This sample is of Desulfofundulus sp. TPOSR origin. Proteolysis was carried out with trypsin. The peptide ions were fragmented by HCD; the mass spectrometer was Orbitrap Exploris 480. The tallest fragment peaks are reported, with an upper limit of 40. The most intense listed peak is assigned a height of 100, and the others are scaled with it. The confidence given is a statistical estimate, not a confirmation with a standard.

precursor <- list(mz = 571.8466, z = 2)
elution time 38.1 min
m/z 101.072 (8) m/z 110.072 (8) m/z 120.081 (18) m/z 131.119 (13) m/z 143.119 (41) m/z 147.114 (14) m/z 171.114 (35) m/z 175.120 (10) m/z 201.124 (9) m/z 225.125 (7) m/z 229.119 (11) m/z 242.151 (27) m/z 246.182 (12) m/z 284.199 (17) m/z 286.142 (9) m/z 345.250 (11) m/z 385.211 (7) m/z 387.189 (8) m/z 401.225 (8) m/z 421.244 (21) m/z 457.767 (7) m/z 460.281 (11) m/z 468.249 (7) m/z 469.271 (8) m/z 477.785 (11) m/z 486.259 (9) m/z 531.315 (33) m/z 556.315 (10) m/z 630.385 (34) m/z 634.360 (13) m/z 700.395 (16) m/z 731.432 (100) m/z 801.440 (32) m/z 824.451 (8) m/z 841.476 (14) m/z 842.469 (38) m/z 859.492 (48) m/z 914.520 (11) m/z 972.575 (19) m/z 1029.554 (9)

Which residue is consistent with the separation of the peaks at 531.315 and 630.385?
The two peaks differ by 99.070; this matches valine (V), residue mass 99.068.

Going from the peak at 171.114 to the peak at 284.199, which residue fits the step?
A residue mass of 113.084, that of leucine or isoleucine (L/I), matches the observed gap of 113.085.

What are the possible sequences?
GLLQTVADVVK
Conf.: 0.99

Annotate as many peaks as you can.
101.072 [immonium Q] | 143.119 [a2+] | 147.114 [y1+] | 171.114 [b2+] | 201.124 [int(TV)] | 242.151 [int(LQ)] | 246.182 [y2+] | 284.199 [b3+] | 286.142 [int(VAD)] | 345.250 [y3+] | 385.211 [int(VADV)] | 387.189 [int(TVAD)] | 421.244 [y8-H2O++] | 460.281 [y4+] | 477.785 [y9-H2O++] | 531.315 [y5+] | 630.385 [y6+] | 731.432 [y7+] | 841.476 [y8-H2O+] | 842.469 [y8-NH3+] | 859.492 [y8+] | 972.575 [y9+]